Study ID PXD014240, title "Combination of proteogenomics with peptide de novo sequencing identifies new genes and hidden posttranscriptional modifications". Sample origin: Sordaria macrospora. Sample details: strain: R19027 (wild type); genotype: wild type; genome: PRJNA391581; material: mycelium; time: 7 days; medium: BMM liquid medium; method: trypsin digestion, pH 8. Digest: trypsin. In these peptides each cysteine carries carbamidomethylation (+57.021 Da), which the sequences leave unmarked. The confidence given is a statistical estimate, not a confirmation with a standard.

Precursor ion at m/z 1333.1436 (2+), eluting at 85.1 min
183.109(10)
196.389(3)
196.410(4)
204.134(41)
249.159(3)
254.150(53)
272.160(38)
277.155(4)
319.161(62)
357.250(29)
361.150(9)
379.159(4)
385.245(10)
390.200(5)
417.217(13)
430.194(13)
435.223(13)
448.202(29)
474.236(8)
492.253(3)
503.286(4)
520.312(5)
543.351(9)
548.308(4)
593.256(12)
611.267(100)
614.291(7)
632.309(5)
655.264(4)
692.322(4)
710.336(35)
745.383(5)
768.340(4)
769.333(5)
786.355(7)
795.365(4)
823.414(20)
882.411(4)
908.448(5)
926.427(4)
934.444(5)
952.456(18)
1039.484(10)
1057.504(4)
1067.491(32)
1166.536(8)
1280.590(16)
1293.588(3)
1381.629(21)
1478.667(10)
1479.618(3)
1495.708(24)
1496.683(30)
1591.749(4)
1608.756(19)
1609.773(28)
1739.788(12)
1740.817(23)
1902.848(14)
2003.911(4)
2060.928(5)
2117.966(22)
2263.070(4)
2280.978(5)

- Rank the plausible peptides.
  LSAIYGGTYMLNTNVDELVYEN[+0.9840]GK - confident

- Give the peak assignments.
  204.134 y2, 249.159 int IY-CO, 254.150 b3-H2O, 272.160 b3, 277.155 int IY, 319.161 y3, 357.250 a4, 379.159 int YGGT, 385.245 b4, 430.194 y4-H2O, 435.223 int SAIY, 448.202 y4, 520.312 a5, 548.308 b5, 593.256 y5-H2O, 611.267 y5, 692.322 y6-H2O, 710.336 y6, 745.383 b8-H2O, 823.414 y7, 908.448 b9-H2O, 934.444 y8-H2O, 952.456 y8, 1039.484 b10-H2O, 1057.504 b10, 1067.491 y9, 1166.536 y10, 1280.590 y11, 1381.629 y12, 1478.667 y13-NH3, 1495.708 y13, 1591.749 y14-NH3, 1608.756 y14, 1739.788 y15, 1902.848 y16, 2003.911 y17, 2060.928 y18, 2117.966 y19

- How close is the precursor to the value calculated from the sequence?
  m/z calculated: 1333.1387. Resulting error: +3.7 ppm.

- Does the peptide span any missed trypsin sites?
  None were missed.

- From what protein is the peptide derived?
  Rab GDP dissociation inhibitor (SMACR_01701, A0A8S9A132), residues 253 to 276.

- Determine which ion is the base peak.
  At m/z 611.267: y5, corresponding to the last 5 residues (YENGK), charge 1+.